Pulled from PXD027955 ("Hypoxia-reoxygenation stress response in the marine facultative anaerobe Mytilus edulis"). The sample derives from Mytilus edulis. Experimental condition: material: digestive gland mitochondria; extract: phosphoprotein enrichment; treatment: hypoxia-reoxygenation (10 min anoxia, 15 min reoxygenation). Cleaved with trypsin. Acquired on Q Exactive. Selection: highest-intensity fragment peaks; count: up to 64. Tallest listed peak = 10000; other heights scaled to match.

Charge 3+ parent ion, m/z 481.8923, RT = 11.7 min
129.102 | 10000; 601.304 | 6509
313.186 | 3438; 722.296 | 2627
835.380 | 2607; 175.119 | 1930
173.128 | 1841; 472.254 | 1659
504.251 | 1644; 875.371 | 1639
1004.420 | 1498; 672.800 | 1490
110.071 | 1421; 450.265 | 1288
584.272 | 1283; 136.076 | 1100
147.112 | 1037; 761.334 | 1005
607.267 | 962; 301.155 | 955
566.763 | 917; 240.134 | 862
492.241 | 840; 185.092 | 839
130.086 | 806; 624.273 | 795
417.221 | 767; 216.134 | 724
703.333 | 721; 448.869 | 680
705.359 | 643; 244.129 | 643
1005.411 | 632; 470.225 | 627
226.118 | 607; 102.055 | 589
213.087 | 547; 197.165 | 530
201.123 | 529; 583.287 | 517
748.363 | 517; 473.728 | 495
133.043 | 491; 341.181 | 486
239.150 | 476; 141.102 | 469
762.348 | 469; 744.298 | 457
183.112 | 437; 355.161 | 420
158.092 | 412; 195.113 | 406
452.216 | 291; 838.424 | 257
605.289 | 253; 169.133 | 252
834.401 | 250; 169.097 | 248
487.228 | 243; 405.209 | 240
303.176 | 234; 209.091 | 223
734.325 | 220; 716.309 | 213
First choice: VPDKENC[Carbamidomethyl]PSNQR
Estimated confidence: 0.99
PTMs: carbamidomethylation on C7; Intensity explained: 37%; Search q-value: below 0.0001; Observed mass: 1442.655 Da; Order not fixed by the main ion series: none
Peak assignments: 102.055 is E immonium; 133.043 is C(cam) immonium; 158.092 is y1-NH3; 169.133 is a2; 175.119 is y1; 301.155 is y5²⁺; 303.176 is y2; 341.181 is internal-PDK; 417.221 is y3; 448.869 is y11³⁺; 470.225 is internal-PDKE; 487.228 is y4-NH3; 504.251 is y4; 566.763 is y9²⁺; 583.287 is y5-H2O; 584.272 is y5-NH3; 601.304 is y5; 624.273 is y10²⁺; 672.800 is y11²⁺; 744.298 is internal-PDKENC[Carbamidomethyl]; 761.334 is y6; 875.371 is y7; 1004.420 is y8